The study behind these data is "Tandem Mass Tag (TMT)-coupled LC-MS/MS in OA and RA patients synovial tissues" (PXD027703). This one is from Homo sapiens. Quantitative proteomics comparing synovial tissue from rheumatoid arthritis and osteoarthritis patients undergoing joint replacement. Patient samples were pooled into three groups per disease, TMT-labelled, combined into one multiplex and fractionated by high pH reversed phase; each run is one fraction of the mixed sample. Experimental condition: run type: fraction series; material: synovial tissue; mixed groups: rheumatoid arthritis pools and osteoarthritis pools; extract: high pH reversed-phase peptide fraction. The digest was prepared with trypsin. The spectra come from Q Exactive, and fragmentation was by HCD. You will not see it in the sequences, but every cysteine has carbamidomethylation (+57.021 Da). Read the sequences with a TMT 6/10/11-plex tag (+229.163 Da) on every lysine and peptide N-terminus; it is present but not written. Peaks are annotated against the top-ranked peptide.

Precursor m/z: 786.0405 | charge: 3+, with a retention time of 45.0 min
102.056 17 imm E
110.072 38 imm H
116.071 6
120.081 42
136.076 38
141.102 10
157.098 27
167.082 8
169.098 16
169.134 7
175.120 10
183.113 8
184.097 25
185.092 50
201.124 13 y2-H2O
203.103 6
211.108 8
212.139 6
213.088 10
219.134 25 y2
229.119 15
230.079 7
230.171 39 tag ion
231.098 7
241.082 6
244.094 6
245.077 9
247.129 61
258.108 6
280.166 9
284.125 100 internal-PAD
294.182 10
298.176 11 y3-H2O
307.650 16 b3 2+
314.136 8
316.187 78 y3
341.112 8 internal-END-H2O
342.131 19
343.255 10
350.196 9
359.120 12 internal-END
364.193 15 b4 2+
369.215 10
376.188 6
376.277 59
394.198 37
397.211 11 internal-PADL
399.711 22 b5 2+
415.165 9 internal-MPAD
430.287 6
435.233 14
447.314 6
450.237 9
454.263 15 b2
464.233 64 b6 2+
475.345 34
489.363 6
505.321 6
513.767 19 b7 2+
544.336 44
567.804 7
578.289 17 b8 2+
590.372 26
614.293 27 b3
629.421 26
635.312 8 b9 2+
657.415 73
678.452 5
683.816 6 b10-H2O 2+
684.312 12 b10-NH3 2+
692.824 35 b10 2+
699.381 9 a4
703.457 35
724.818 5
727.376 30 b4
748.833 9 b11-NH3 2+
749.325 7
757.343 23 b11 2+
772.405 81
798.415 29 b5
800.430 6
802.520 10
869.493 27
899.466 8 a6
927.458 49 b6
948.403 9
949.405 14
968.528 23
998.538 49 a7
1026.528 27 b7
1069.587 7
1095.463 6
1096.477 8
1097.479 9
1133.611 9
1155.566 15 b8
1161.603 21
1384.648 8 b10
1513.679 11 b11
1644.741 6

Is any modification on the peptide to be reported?
No, none.

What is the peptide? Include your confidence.
1. SHCIAEVENDEMPADLPSL	99%

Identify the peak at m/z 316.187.
m/z 316.187 represents y3, namely the last 3 residues (PSL), charge 1+.

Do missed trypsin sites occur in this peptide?
No, none.